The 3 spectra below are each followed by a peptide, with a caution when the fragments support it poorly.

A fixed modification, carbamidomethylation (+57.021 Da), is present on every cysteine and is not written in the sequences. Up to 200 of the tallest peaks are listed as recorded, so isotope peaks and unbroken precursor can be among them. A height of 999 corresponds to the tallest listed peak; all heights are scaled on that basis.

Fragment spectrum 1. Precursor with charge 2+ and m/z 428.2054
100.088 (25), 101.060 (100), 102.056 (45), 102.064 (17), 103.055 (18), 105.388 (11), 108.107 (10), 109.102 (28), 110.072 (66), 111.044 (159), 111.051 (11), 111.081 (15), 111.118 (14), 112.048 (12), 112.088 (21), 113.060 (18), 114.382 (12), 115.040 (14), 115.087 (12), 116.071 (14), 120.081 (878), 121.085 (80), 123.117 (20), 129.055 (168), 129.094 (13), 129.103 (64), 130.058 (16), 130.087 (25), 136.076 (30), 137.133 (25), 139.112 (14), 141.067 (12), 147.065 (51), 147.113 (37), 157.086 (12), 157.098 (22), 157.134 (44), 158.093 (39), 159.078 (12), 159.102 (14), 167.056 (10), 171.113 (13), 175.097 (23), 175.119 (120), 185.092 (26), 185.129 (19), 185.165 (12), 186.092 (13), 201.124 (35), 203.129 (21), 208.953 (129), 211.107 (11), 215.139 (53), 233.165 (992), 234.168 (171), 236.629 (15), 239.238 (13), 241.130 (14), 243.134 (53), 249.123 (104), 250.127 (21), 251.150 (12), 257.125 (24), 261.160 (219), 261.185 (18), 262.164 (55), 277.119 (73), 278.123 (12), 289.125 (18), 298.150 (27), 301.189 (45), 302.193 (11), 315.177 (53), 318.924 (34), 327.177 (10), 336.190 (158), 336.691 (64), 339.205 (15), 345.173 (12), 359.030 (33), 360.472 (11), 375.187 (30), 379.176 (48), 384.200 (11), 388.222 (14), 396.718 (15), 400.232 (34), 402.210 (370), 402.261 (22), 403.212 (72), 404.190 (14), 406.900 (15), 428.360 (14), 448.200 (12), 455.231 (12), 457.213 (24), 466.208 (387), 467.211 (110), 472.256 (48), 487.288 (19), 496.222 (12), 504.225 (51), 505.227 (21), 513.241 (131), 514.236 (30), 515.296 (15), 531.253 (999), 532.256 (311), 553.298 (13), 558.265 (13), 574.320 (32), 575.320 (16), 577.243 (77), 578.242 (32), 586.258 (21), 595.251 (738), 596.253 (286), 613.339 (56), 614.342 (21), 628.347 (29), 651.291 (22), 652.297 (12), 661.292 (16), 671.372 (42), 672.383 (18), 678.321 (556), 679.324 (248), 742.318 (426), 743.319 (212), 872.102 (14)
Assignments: 175.119 y1 +R, 379.176 y3 +GM(+15.99), 466.208 y4 +S, 595.251 y5 +E, 742.318 y6 +F, 261.160 b2 +IF, 158.093 y1-17, 315.177 y3-64, 402.210 y4-64, 448.200 y4-18, 531.253 y5-64, 577.243 y5-18, 289.125 y5-18^2, 678.321 y6-64, 233.165 a2, 249.123 FE-28 internal, 277.119 FE internal, 102.056 imm. E, 112.088 imm. R-17, 120.081 imm. F, 121.085 imm. F M+1, 234.168 a2 M+1, 250.127 FE-28 internal M+1, 262.164 b2 M+1, 278.123 FE internal M+1, 403.212 y4-64 M+1, 467.211 y4 M+1, 532.256 y5-64 M+1, 578.242 y5-18 M+1, 596.253 y5 M+1, 679.324 y6-64 M+1, 743.319 y6 M+1
Interpretation: IFESGM(+15.99)R
Match probability: 0.85
Taxon: Burkholderia thailandensis
Observed mass: 854.396 Da
Stretches of unproven order: G5-M6

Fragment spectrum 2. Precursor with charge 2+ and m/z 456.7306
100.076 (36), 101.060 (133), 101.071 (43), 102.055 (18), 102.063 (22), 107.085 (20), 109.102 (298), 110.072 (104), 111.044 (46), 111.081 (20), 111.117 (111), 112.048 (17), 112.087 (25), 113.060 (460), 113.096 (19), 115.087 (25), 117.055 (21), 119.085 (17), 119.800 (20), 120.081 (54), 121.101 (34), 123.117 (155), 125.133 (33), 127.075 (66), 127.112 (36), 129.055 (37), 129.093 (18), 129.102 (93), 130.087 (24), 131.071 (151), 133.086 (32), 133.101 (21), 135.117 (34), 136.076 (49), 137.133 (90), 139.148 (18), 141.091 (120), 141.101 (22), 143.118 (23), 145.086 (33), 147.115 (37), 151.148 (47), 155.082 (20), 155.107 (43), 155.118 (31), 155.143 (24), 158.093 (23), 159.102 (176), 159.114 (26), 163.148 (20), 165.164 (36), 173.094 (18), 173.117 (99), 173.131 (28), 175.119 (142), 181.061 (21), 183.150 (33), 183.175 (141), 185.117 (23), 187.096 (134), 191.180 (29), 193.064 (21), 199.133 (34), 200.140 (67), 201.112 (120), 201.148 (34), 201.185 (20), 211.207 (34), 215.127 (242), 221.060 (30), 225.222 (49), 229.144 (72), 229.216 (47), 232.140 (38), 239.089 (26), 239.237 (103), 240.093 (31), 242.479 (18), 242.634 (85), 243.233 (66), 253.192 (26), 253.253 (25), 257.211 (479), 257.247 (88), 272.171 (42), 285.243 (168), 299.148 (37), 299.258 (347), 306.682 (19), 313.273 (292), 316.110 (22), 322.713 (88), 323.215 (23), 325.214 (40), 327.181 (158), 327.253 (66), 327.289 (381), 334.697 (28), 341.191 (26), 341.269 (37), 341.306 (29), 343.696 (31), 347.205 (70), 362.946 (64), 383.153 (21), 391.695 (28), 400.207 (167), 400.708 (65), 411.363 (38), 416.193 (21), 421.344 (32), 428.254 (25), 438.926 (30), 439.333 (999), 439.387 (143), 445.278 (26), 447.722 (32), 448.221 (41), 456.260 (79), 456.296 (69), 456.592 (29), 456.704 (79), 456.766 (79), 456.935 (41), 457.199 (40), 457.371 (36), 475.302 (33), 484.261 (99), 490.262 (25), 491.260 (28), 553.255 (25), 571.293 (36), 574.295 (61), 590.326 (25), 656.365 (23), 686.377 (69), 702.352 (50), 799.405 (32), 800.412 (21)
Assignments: nothing assigned
Interpretation: none found
Observed mass: 911.447 Da

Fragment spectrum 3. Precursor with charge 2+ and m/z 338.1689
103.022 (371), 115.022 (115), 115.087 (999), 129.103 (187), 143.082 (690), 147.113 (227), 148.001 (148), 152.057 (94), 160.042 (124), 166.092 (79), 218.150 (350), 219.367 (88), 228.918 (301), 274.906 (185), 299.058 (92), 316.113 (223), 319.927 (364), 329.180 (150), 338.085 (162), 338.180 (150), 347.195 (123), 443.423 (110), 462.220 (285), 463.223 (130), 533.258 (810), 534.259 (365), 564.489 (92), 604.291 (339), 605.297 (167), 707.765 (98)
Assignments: 147.113 y1 +K, 218.150 y2 +A, 347.195 y3 +E, 462.220 y4 +D, 533.258 y5 +A, 604.291 y6 +A, 143.082 b2 +AA, 129.103 y1-18, 329.180 y3-18, 115.087 a2, 316.113 ADE internal, 463.223 y4 M+1, 534.259 y5 M+1, 605.297 y6 M+1
Interpretation: AAADEAK
Match probability: 0.98
Taxon: Burkholderia thailandensis
Observed mass: 674.323 Da
Stretches of unproven order: none

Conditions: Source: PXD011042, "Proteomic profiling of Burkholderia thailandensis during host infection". The study's record names Homo sapiens and Burkholderia thailandensis. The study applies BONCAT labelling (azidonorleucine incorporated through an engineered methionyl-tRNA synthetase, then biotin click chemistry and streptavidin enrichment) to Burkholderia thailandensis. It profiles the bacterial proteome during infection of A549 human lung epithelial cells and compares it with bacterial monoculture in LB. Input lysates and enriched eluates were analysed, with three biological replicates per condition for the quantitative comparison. Click reaction with biotin-alkyne and streptavidin enrichment; short SDS-PAGE lane cut into 10 bands, in-gel trypsin digestion; nanoLC C18 coupled to Q Exactive, data-dependent top-15, label-free spectral counting. The proteins were cleaved with trypsin. Mass spectrometer used: Q Exactive.